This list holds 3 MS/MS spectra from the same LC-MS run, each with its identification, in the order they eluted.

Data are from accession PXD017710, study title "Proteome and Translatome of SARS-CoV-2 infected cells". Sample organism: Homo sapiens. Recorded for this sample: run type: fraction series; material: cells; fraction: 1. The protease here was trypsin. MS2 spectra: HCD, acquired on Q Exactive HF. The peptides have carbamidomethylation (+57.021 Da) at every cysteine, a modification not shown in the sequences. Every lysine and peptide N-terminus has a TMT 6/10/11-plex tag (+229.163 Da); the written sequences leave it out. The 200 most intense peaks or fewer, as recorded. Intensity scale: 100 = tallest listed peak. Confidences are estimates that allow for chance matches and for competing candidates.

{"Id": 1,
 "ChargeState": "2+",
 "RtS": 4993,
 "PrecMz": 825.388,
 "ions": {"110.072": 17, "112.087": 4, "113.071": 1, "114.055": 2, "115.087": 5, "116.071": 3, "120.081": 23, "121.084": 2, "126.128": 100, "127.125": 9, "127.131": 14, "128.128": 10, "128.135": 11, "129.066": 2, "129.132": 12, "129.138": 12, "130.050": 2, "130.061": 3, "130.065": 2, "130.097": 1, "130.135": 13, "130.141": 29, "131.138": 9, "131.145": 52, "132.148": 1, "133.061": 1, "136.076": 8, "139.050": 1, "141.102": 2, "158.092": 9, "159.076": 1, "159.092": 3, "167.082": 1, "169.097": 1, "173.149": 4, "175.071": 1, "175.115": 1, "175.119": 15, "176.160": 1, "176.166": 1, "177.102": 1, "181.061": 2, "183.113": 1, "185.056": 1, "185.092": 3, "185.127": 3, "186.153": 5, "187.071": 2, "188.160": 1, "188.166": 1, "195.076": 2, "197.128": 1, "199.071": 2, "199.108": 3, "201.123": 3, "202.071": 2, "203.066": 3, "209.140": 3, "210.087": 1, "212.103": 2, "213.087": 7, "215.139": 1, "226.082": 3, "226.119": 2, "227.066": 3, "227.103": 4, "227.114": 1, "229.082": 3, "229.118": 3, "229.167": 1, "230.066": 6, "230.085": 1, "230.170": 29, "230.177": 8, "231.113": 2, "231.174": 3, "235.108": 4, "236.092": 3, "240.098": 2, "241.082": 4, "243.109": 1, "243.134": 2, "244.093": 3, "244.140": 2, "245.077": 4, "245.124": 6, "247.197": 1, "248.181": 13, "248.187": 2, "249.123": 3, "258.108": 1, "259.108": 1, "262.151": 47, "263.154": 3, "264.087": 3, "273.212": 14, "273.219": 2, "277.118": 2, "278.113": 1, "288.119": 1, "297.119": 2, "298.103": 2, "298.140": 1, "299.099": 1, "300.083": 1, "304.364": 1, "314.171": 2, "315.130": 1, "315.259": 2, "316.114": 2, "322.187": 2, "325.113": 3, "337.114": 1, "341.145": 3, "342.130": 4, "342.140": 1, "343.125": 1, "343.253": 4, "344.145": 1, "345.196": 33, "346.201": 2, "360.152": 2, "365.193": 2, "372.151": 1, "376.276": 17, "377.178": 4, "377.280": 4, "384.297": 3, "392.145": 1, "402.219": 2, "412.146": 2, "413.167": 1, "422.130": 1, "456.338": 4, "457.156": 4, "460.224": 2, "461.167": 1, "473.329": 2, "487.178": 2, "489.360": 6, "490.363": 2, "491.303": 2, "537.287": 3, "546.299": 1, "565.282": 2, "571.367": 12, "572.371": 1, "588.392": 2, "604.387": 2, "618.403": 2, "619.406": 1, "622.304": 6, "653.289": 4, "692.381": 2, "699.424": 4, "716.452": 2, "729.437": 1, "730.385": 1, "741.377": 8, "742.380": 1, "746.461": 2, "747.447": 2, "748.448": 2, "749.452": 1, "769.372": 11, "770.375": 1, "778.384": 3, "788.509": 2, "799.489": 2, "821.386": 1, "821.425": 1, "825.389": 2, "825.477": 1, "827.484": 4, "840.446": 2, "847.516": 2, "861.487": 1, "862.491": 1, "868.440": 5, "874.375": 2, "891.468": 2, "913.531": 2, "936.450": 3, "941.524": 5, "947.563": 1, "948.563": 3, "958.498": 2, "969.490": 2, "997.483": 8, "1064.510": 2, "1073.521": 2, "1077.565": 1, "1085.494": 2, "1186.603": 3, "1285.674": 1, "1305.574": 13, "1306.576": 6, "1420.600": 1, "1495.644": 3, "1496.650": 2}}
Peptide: N(+0.98)GYGFVEFEDSR (0.99)
Ion assignments:
* 175.119 = y1
* 262.151 = y2
* 377.178 = y3
* 653.289 = y5
* 1085.494 = y9
* 1305.574 = y11
* 345.196 = b1
* 402.219 = b2
* 565.282 = b3
* 622.304 = b4
* 769.372 = b5
* 868.440 = b6
* 997.483 = b7
* 158.092 = y1-NH3
* 244.140 = y2-H2O
* 245.124 = y2-NH3
* 360.152 = y3-NH3
* 537.287 = a3
* 741.377 = a5
* 840.446 = a6
* 969.490 = a7
* 825.389 = prec++
* 278.113 = internal GYG
* 392.145 = internal FED
* 112.087 = immonium R-NH3
* 120.081 = immonium F
* 136.076 = immonium Y
* 230.170 = whole tag
* 126.128 = reporter ion
* 127.125 = reporter ion
* 127.131 = reporter ion
* 128.128 = reporter ion
* 128.135 = reporter ion
* 129.132 = reporter ion
* 129.138 = reporter ion
* 130.135 = reporter ion
* 130.141 = reporter ion
* 131.138 = reporter ion
* 131.145 = reporter ion
* 121.084 = immonium F 13C
* 132.148 = reporter ion 13C
* 231.174 = whole tag 13C
* 263.154 = y2 13C
* 346.201 = b1 13C
* 742.380 = a5 13C
* 770.375 = b5 13C
* 1306.576 = y11 13C

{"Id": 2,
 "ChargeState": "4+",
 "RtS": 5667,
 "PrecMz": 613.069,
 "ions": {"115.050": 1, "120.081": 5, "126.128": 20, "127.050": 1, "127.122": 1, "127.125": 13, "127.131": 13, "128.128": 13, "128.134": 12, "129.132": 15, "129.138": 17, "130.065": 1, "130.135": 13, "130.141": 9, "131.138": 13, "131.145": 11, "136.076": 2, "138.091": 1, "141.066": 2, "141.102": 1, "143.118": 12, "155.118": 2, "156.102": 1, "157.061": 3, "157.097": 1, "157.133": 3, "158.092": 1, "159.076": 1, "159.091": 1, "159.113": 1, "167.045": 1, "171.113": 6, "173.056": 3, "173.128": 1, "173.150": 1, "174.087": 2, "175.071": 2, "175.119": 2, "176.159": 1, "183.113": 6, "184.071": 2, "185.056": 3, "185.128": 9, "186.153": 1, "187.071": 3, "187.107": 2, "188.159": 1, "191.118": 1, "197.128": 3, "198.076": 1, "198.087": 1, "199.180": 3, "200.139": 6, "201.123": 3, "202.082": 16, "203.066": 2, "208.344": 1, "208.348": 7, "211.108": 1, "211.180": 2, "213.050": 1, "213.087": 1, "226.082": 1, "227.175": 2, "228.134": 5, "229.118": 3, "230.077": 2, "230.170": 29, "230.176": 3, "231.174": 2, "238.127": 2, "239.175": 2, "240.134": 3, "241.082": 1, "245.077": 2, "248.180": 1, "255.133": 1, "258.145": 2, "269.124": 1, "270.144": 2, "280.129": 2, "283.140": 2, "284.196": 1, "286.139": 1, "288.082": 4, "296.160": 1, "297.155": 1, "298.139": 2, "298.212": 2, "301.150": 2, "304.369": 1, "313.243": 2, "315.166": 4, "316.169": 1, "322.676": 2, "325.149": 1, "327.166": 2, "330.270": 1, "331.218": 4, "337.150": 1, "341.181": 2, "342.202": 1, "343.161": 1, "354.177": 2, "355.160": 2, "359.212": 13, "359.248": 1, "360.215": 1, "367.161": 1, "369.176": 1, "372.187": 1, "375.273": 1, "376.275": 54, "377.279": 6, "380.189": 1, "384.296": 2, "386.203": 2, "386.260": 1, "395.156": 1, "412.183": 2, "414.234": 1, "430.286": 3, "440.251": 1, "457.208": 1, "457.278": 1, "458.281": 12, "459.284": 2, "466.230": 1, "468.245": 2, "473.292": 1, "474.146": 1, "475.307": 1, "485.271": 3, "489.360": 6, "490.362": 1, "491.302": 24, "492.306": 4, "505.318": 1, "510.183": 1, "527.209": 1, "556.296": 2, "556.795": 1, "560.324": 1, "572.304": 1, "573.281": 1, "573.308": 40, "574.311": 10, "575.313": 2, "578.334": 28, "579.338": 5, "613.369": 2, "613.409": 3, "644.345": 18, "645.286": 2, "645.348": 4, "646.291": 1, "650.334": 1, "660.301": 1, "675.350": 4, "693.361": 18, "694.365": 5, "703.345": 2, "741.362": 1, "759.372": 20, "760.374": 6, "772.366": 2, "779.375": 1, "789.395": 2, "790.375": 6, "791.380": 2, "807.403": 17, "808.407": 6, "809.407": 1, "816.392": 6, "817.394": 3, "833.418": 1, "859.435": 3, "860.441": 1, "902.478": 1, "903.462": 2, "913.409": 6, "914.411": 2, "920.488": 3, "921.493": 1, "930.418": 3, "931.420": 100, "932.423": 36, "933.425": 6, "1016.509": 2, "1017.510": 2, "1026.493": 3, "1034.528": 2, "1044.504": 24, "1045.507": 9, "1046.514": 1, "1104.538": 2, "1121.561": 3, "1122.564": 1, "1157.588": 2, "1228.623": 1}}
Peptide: EVDADGDLIAVSNLNDSDK at M+1 (0.99)
Ion assignments:
* 376.275 = y1
* 491.302 = y2
* 578.334 = y3
* 693.361 = y4
* 807.403 = y5
* 920.488 = y6
* 1034.528 = y7
* 1121.561 = y8
* 359.212 = b1
* 458.281 = b2
* 573.308 = b3
* 644.345 = b4
* 759.372 = b5
* 816.392 = b6
* 931.420 = b7
* 1044.504 = b8
* 1157.588 = b9
* 1228.623 = b10
* 359.248 = y1-NH3
* 473.292 = y2-H2O
* 560.324 = y3-H2O
* 675.350 = y4-H2O
* 789.395 = y5-H2O
* 790.375 = y5-NH3
* 902.478 = y6-H2O
* 903.462 = y6-NH3
* 1104.538 = y8-NH3
* 741.362 = b5-H2O
* 913.409 = b7-H2O
* 1026.493 = b8-H2O
* 331.218 = a1
* 430.286 = a2
* 1016.509 = a8
* 143.118 = internal AV-CO
* 157.133 = internal IA-CO
* 159.076 = internal DA-CO
* 159.113 = internal VS-CO
* 171.113 = internal AV
* 173.056 = internal DG
* 174.087 = internal SN-CO
* 175.071 = internal DS-CO
* 184.071 = internal SN-H2O
* 185.056 = internal DS-H2O
* 185.128 = internal IA
* 187.071 = internal DA
* 187.107 = internal VS
* 199.180 = internal LI-CO
* 200.139 = internal NL-CO
* 201.123 = internal DL-CO
* 202.082 = internal SN
* 203.066 = internal DS
* 227.175 = internal LI
* 228.134 = internal NL
* 229.118 = internal DL
* 230.077 = internal ND
* 240.134 = internal AVS-H2O
* 258.145 = internal AVS
* 283.140 = internal VSN-H2O
* 284.196 = internal IAV
* 286.139 = internal VDA
* 288.082 = internal DGD
* 297.155 = internal SNL-H2O
* 298.212 = internal LIA
* 301.150 = internal VSN
* 315.166 = internal SNL
* 342.202 = internal DLI
* 343.161 = internal LND
* 372.187 = internal AVSN
* 414.234 = internal VSNL
* 230.170 = whole tag
* 126.128 = reporter ion
* 127.122 = reporter ion
* 127.125 = reporter ion
* 127.131 = reporter ion
* 128.128 = reporter ion
* 128.134 = reporter ion
* 129.132 = reporter ion
* 129.138 = reporter ion
* 130.135 = reporter ion
* 130.141 = reporter ion
* 131.138 = reporter ion
* 131.145 = reporter ion
* 231.174 = whole tag 13C
* 316.169 = internal SNL 13C
* 360.215 = b1 13C
* 377.279 = y1 13C
* 459.284 = b2 13C
* 492.306 = y2 13C
* 574.311 = b3 13C
* 575.313 = b3 13C2
* 579.338 = y3 13C
* 645.348 = b4 13C
* 694.365 = y4 13C
* 760.374 = b5 13C
* 791.380 = y5-NH3 13C
* 808.407 = y5 13C
* 809.407 = y5 13C2
* 817.394 = b6 13C
* 914.411 = b7-H2O 13C
* 921.493 = y6 13C
* 932.423 = b7 13C
* 933.425 = b7 13C2
* 1017.510 = a8 13C
* 1045.507 = b8 13C
* 1046.514 = b8 13C2
* 1122.564 = y8 13C

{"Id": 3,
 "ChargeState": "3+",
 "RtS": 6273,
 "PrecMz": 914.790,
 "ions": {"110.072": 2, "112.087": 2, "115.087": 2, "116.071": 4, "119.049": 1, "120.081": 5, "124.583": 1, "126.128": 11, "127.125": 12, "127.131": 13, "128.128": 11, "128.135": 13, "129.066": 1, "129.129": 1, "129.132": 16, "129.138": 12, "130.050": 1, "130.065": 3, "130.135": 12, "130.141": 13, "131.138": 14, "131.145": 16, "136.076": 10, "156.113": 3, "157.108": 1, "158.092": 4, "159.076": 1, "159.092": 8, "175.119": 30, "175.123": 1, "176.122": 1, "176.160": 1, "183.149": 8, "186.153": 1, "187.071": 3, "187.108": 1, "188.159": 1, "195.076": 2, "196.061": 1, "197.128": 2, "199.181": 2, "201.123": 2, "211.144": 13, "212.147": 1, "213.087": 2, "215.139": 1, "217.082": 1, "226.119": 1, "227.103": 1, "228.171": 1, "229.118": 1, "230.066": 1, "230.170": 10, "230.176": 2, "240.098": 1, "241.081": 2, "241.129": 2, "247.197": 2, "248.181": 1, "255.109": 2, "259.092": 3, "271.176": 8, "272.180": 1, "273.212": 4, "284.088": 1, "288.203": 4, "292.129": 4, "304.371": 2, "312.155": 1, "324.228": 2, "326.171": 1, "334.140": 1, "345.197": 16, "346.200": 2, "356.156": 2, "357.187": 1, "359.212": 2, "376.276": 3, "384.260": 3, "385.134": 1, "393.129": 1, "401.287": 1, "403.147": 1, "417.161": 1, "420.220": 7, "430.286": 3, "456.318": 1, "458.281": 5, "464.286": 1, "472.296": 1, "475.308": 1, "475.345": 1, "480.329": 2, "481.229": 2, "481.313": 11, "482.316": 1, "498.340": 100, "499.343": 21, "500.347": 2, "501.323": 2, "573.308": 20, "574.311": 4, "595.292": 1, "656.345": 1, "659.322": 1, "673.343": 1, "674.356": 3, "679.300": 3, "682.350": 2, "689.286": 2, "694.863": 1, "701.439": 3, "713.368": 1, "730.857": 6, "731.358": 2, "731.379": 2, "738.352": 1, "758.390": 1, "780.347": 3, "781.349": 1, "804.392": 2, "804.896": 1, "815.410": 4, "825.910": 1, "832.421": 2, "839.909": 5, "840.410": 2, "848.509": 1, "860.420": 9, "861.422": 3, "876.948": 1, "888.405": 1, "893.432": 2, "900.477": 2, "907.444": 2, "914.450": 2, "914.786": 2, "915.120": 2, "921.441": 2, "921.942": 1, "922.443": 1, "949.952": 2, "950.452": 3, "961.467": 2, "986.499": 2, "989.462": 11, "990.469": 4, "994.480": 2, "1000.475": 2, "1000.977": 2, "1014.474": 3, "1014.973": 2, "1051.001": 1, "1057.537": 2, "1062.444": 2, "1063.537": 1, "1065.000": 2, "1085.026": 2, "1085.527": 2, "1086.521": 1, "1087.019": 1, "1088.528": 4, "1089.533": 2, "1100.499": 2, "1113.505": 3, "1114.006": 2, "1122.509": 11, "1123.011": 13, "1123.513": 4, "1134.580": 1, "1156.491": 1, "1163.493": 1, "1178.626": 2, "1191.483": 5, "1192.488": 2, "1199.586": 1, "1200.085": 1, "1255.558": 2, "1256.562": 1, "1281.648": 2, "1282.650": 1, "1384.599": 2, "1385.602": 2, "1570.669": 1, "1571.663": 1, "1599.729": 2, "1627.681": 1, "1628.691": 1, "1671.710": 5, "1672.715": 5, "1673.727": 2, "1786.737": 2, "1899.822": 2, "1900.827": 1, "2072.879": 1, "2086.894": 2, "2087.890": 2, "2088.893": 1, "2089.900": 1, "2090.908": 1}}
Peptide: DLDTGEEVTRDFAYGETDPLIR at M+1 (0.99)
Ion assignments:
* 175.119 = y1
* 288.203 = y2
* 401.287 = y3
* 498.340 = y4
* 900.477 = y8
* 1063.537 = y9
* 1134.580 = y10
* 1281.648 = y11
* 876.948 = y15++
* 1085.026 = y19++
* 345.197 = b1
* 458.281 = b2
* 573.308 = b3
* 674.356 = b4
* 731.379 = b5
* 860.420 = b6
* 989.462 = b7
* 1088.528 = b8
* 673.343 = b10++
* 730.857 = b11++
* 804.392 = b12++
* 839.909 = b13++
* 921.441 = b14++
* 949.952 = b15++
* 1014.474 = b16++
* 1065.000 = b17++
* 1122.509 = b18++
* 157.108 = y1-H2O
* 158.092 = y1-NH3
* 271.176 = y2-NH3
* 384.260 = y3-NH3
* 480.329 = y4-H2O
* 481.313 = y4-NH3
* 656.345 = b4-H2O
* 713.368 = b5-H2O
* 1113.505 = b18-H2O++
* 430.286 = a2
* 832.421 = a6
* 961.467 = a7
* 914.450 = prec+++
* 159.076 = internal TG
* 183.149 = internal PL-CO
* 187.071 = internal GE
* 201.123 = internal VT
* 211.144 = internal PL
* 213.087 = internal DP
* 217.082 = internal DT
* 229.118 = internal LD
* 241.081 = internal EE-H2O
* 259.092 = internal EE
* 292.129 = internal AYG
* 324.228 = internal PLI
* 326.171 = internal DPL
* 334.140 = internal DFA
* 403.147 = internal DTGE
* 417.161 = internal TGEE
* 112.087 = immonium R-NH3
* 120.081 = immonium F
* 136.076 = immonium Y
* 230.170 = whole tag
* 126.128 = reporter ion
* 127.125 = reporter ion
* 127.131 = reporter ion
* 128.128 = reporter ion
* 128.135 = reporter ion
* 129.129 = reporter ion
* 129.132 = reporter ion
* 129.138 = reporter ion
* 130.135 = reporter ion
* 130.141 = reporter ion
* 131.138 = reporter ion
* 131.145 = reporter ion
* 176.122 = y1 13C
* 212.147 = internal PL 13C
* 272.180 = y2-NH3 13C
* 346.200 = b1 13C
* 482.316 = y4-NH3 13C
* 499.343 = y4 13C
* 500.347 = y4 13C2
* 574.311 = b3 13C
* 731.358 = b11++ 13C
* 804.896 = b12++ 13C
* 840.410 = b13++ 13C
* 861.422 = b6 13C
* 914.786 = prec+++ 13C
* 915.120 = prec+++ 13C2
* 921.942 = b14++ 13C
* 922.443 = b14++ 13C2
* 950.452 = b15++ 13C
* 990.469 = b7 13C
* 1014.973 = b16++ 13C
* 1085.527 = y19++ 13C
* 1089.533 = b8 13C
* 1114.006 = b18-H2O++ 13C
* 1123.011 = b18++ 13C
* 1123.513 = b18++ 13C2
* 1282.650 = y11 13C